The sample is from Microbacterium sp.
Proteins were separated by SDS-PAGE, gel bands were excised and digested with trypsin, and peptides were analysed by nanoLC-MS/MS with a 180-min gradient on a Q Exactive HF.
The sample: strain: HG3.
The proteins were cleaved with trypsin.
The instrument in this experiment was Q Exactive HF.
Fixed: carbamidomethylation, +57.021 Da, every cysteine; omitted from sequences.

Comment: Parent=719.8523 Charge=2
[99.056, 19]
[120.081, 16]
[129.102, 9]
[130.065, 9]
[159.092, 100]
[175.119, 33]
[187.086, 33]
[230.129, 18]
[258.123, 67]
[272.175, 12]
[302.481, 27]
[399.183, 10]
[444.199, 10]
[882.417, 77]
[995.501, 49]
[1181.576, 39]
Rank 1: AWWLSMGEGFVR (90%)
PTMs: none; Chemical formula: C68H95N17O16S; Monoisotopic mass: 1437.6863 Da; Explained intensity: 78%; Residues the ladder does not order: A1-W2, S5-V11
Fragment assignments:
immonium W	159.092
y8+	882.417
b2+	258.123
y9+	995.501
y10+	1181.576
y1+	175.119
a2+	230.129
immonium F	120.081
b3+	444.199